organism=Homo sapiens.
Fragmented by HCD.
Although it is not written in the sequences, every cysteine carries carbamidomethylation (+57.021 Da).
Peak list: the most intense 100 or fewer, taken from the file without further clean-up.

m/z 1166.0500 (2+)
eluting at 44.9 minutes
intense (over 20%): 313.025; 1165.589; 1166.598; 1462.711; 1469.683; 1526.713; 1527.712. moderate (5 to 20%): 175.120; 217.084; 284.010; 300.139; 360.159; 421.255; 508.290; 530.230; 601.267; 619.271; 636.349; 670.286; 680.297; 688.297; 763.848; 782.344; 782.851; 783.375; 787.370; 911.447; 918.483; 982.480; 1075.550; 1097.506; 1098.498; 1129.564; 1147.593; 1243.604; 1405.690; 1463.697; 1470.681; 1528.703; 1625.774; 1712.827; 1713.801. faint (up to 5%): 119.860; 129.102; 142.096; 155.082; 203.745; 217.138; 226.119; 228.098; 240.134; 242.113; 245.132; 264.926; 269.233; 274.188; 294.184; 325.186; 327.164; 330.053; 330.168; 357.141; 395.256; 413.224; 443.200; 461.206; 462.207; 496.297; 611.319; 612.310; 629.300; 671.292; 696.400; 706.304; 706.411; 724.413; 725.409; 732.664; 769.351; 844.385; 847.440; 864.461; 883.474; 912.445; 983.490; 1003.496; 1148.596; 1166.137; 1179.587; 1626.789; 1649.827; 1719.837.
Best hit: MLDTSASVGPENFAQM(ox)QSFVR (prob. 99%)
Modifications: oxidation on M16 | Backbone bonds with an ion: 17 of 20 | Source protein: von Willebrand factor A domain-containing protein 2 (VWA2, Q5GFL6) | Taxon: Homo sapiens | Observed mass: 2330.085 Da
Matched peaks: 155.082: int GP | 175.120: y1 | 217.084: int DT | 217.138: a2 | 245.132: b2 | 274.188: y2 | 330.168: int LDT | 360.159: b3 | 421.255: y3 | 443.200: b4-H2O | 461.206: b4 | 508.290: y4 | 530.230: b5-H2O | 601.267: b6-H2O | 619.271: b6 | 636.349: y5 | 688.297: b7-H2O | 706.304: b7 | 763.848: y13++ | 783.375: y6 | 787.370: b8-H2O | 844.385: b9-H2O | 847.440: y7-CH4SO | 911.447: y7 | 912.445: y7 isotope | 918.483: y8-CH4SO | 982.480: y8 | 983.490: y8 isotope | 1129.564: y9 | 1179.587: y10-CH4SO | 1243.604: y10 | 1405.690: y12-CH4SO | 1462.711: y13-CH4SO | 1469.683: y12 | 1470.681: y12 isotope | 1526.713: y13 | 1527.712: y13 isotope | 1528.703: y13 2nd isotope | 1625.774: y14 | 1626.789: y14 isotope | 1712.827: y15 | 1719.837: y16-CH4SO